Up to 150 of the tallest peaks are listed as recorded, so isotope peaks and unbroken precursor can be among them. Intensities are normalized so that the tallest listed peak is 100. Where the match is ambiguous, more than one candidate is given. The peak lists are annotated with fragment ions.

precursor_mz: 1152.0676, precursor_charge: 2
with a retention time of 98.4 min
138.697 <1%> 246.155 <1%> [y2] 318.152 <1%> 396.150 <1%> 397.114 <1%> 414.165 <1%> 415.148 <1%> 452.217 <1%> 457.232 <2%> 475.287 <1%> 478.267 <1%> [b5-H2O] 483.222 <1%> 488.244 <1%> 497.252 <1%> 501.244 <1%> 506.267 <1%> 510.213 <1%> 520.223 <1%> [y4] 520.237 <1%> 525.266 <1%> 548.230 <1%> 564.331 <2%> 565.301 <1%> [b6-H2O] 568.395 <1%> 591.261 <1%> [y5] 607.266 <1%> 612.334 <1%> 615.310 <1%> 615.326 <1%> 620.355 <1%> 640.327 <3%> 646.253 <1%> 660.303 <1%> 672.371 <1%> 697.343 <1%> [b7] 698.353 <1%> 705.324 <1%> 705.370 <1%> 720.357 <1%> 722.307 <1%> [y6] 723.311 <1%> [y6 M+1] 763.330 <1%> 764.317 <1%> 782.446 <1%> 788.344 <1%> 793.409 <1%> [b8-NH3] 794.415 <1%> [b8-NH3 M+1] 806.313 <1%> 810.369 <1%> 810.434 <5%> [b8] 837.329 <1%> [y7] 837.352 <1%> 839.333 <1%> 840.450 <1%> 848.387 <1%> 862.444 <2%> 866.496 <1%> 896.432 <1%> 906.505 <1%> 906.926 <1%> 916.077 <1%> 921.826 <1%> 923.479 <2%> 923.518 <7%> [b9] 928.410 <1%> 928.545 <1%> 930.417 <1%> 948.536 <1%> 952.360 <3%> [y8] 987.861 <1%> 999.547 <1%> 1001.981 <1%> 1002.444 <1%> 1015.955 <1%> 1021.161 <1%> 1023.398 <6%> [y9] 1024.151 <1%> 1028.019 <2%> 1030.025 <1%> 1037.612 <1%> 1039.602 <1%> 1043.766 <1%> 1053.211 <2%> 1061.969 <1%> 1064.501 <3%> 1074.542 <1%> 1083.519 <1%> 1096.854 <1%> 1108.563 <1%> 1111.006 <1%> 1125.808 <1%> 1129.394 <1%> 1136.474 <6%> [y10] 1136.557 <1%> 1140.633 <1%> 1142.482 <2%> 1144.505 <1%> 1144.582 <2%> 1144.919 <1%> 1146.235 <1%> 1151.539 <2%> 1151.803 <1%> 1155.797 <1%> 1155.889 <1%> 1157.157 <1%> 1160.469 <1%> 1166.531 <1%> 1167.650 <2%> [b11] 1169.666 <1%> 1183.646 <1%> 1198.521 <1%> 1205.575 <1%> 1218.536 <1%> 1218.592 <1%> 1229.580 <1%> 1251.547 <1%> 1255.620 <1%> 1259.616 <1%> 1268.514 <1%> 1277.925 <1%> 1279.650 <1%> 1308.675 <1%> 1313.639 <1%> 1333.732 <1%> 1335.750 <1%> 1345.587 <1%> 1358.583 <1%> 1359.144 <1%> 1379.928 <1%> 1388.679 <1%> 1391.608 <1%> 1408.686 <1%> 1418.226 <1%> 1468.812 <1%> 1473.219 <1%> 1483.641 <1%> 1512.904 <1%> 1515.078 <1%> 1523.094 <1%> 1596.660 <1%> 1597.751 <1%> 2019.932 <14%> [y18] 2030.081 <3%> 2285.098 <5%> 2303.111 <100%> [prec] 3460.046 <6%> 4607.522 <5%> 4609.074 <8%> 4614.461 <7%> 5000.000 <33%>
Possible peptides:
1. LGIPDSNIILMLADDMAC[+57.0215]NAR (confidence 90%)
Theoretical neutral mass: 2302.1120 Da | Measured neutral mass: 2302.121 Da | Stretches of unproven order: L1-I3, P4-N7, L10-M11, C18-N19, A20-R21

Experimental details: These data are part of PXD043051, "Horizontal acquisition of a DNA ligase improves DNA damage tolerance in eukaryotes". This one is from Adineta vaga. Soluble protein extraction by Dounce lysis, dialysis, FASP tryptic digestion, nanoUHPLC (C18 25 cm) on timsTOF Pro (Bruker) nanoLC-MS/MS. Sample details: material: whole animal soluble protein extract. The protease used was trypsin. Recorded on timsTOF Pro.